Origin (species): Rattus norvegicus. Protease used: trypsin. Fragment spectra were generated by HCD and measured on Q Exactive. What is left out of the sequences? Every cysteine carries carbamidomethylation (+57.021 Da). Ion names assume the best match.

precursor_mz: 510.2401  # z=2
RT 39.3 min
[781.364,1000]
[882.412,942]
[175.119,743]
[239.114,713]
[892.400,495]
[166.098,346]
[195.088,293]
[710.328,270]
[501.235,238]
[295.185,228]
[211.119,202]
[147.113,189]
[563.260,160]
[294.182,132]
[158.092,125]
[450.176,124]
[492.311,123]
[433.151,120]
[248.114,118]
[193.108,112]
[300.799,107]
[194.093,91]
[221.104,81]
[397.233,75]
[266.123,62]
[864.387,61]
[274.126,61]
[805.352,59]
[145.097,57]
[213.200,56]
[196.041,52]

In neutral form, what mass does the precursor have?
Subtract 1.00728 from the m/z and multiply the result by 2: 1018.466 Da.

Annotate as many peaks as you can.
158.09 is y1-NH3+, 175.12 is y1+, 211.12 is a2+, 221.10 is b2-H2O+, 239.11 is b2+, 433.15 is y3-NH3+, 450.18 is y3+, 501.24 is p-H2O++, 563.26 is y4+, 710.33 is y5+, 781.36 is y6+, 882.41 is y7+

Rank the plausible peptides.
HTAFICDR, secure

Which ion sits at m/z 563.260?
The signal at m/z 563.260 corresponds to y4+, namely the last 4 residues (ICDR), charge 1+.

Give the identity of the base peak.
m/z 781.364 is assigned as y6+, that is, the last 6 residues (AFICDR), charge 1+.

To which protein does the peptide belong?
Phosphopantothenate--cysteine ligase (Ppcs, D4A6X7), residues 303 to 310.